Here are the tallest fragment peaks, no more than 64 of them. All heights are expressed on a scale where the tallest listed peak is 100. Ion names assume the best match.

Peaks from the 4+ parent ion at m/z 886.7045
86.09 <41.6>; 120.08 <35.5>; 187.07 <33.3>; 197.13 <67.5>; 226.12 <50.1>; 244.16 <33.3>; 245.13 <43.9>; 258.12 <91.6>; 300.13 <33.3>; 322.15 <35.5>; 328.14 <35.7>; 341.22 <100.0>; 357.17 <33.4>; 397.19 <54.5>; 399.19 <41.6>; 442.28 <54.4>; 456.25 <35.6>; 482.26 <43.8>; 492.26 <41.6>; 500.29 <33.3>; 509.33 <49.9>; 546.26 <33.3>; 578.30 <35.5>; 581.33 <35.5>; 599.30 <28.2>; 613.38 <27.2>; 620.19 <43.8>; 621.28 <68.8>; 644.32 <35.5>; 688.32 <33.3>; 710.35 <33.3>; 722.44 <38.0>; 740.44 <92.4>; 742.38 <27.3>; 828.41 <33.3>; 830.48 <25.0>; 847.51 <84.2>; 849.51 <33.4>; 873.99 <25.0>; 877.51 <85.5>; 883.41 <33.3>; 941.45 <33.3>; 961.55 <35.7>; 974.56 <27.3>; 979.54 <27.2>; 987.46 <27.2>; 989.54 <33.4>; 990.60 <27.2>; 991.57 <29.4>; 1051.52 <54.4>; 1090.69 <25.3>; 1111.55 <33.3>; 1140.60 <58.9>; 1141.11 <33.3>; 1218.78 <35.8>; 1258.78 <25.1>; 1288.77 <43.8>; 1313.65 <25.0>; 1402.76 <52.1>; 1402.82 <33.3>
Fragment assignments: 86.09 is immonium L/I, 197.13 is a2, 341.22 is int(QVI), 442.28 is y4, 492.26 is b5-18, 546.26 is int(PTEAF), 581.33 is int(PVLVGD), 621.28 is b6-18, 710.35 is b7, 740.44 is y7, 830.48 is y16(2+), 873.99 is y17(2+), 877.51 is y8, 979.54 is y19-18(2+), 990.60 is y9, 1111.55 is y21(2+), 1288.77 is y12, 1402.76 is y13
Best hit: (pyro)-QLSPTEAFPVLVGDMDNSGSLNAQVIHQLGPGLR
ID confidence: strong
Close rivals: -
Modified residues: cyclisation to pyroglutamate on the N-terminus | Molecular formula: C155H247N43O50S | Source protein: Mitochondrial import receptor subunit TOM40 homolog (TOMM40, O96008) | Precursor neutral mass: 3542.789 Da | Order not fixed by the main ion series: Q1-A7, F8-G13, D14-N17, G19-L21, A23-V25, Q28-G30, P31-R34

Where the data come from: Derived from Homo sapiens. Tryptic peptides from 4 µg cell lysate, injected onto 2 m monolithic silica C18 capillary column (100 µm i.d.), 8 h gradient at 500 nL/min, TripleTOF 5600. Experimental condition: material: induced pluripotent stem cells; strain: 32R1-P32. Digestion enzyme: trypsin. Source instrument: TripleTOF 5600.